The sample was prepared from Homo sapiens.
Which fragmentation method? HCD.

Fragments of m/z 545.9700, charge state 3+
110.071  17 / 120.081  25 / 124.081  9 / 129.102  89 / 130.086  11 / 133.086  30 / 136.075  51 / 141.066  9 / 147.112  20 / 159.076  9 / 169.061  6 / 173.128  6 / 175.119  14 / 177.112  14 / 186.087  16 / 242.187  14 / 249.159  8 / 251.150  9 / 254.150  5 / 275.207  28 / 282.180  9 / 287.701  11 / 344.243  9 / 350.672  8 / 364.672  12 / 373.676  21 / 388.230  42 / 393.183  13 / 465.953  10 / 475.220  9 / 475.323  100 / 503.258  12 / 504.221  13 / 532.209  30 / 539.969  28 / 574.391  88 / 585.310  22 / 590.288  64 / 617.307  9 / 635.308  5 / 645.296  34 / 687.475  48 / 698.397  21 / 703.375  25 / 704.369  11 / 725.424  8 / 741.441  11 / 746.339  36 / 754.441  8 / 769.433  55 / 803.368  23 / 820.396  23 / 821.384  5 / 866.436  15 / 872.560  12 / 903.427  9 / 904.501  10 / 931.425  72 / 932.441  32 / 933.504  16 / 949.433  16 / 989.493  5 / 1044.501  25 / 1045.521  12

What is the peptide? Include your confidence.
EGPEHLTGQLVSLKK
Estimated probability: 0.90
Other possibilities: n/a

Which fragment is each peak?
147.112 is y1, 275.207 is y2, 475.323 is y4, 574.391 is y5, 287.701 is y5^2, 687.475 is y6, 344.243 is y6^2, 872.560 is y8, 725.424 is y13^2, 821.384 is b8, 949.433 is b9, 475.220 is b9^2, 129.102 is y1-H2O, 130.086 is y1-NH3, 169.061 is b2-H2O, 532.209 is b5-H2O, 645.296 is b6-H2O, 746.339 is b7-H2O, 373.676 is b7-H2O^2, 803.368 is b8-H2O, 931.425 is b9-H2O, 1044.501 is b10-H2O, 159.076 is a2, 539.969 is precursor-H2O^3, 186.087 is int(GQ), 242.187 is int(LK), 251.150 is int(HL), 110.071 is H immonium

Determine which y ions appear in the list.
y1, y2, y4, y5, y6, y8 and y13.

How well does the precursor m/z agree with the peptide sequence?
The theoretical m/z is 545.9737, which gives an error of -6.7 ppm.

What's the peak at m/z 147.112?
What appears at m/z 147.112 is y1, namely the last residue (K), charge 1+.